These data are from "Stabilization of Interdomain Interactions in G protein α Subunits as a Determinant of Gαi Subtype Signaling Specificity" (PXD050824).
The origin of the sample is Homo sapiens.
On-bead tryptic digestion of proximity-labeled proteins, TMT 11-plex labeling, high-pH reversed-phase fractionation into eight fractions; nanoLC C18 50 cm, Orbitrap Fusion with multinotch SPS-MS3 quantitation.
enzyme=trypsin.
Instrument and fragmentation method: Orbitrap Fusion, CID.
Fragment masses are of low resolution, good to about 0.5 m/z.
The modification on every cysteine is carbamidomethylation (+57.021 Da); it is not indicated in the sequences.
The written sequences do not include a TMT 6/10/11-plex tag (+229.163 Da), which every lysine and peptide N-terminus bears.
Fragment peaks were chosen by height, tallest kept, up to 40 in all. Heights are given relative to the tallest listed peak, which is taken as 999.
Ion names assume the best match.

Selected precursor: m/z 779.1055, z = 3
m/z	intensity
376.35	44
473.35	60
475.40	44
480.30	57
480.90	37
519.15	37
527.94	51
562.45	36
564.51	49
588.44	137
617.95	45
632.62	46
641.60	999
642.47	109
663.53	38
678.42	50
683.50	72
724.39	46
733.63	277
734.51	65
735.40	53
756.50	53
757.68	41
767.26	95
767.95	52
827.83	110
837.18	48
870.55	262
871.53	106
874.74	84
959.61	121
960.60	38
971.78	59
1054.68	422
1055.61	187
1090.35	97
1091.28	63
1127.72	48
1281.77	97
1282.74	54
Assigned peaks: 376.35 [y1], 562.45 [y3], 663.53 [y4], 959.61 [y7], 480.30 [y7++], 1127.72 [y9], 564.51 [y9++], 1281.77 [y11], 641.60 [y11++], 733.63 [y13++], 874.74 [y16++], 588.44 [b4], 756.50 [b6], 870.55 [b7], 1054.68 [b9], 837.18 [b16++], 871.53 [b7 13C], 960.60 [y7 13C], 1055.61 [b9 13C], 1282.74 [y11 13C]
Peptide: TSGLPANPSPGPAPQATSVK (0.99)
Mods: only the fixed ones
Theoretical neutral mass: 2334.2949 Da
Precursor error: -0.1 ppm
Intensity explained: 72%
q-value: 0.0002
From protein: KAT8 regulatory NSL complex subunit 3 (KANSL3, Q9P2N6)
Species: Homo sapiens
Order not fixed by the main ion series: T1-L4, P5-A6, P8-S9, P10-G11, P12-A13, P14-A16, S18-V19